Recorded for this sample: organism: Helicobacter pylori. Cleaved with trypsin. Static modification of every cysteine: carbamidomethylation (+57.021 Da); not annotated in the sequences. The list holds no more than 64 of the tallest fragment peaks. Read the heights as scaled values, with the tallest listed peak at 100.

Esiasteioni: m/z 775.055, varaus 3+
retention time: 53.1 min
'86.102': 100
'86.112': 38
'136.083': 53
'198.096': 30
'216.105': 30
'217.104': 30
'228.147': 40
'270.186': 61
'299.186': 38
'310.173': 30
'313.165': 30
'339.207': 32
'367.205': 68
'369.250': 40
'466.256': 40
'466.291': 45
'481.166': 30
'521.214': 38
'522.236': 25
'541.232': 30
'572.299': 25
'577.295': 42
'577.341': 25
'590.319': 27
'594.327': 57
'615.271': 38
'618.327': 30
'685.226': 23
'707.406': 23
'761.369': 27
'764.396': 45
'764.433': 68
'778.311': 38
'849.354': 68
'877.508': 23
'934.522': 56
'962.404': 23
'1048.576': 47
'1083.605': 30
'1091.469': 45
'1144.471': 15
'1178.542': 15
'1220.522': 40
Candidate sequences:
1) VGIVSSQTNNGAM[+15.9949]NGIGIQVGYK (99%)
Modified residues: oxidation on M13; Backbone bonds with an ion: 11 of 22; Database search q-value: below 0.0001; Precursor neutral mass: 2322.143 Da; Residues whose order the peaks leave open: V1-I3, S5-M13, Y22-K23
Interpreted peaks: 270.186 b(3)+, 310.173 y(2)+, 367.205 y(3)+, 369.250 b(4)+, 466.256 y(4)+, 577.295 y(5)-NH3+, 594.327 y(5)+, 707.406 y(6)+, 764.433 y(7)+, 877.508 y(8)+, 934.522 y(9)+, 1048.576 y(10)+, 1178.542 y(11)-NH3+